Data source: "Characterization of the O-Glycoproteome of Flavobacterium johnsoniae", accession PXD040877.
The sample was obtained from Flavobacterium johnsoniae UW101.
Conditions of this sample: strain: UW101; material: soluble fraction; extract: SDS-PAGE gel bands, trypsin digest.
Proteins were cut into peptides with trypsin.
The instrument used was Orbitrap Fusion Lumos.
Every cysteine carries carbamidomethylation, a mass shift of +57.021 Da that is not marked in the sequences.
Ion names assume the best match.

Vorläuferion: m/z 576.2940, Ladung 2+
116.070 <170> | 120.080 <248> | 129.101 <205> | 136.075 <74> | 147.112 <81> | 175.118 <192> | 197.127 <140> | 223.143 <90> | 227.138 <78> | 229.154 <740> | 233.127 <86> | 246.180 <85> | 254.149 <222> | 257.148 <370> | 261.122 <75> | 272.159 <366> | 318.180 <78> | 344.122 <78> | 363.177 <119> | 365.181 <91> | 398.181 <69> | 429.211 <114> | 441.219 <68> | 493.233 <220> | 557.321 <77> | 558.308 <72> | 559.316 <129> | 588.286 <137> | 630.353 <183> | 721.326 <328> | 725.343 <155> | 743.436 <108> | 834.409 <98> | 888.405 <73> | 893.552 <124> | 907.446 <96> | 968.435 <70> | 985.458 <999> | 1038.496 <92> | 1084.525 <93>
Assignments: 175.12 is y1, 363.18 is y3, 721.33 is y6, 834.41 is y7, 1038.50 is y9, 318.18 is b3, 120.08 is imm(F)
First choice: LGFITQEMGR
P(correct): 0.99
Mods: none; Calculated monoisotopic mass: 1150.5805 Da; Matched intensity: 17%; Backbone bonds with an ion: 5 of 9; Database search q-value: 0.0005; Source protein: YicC family protein (Fjoh_0741, A5FLY7); Residues: 241-250; Protein's organism: Flavobacterium johnsoniae; Neutral mass: 1150.573 Da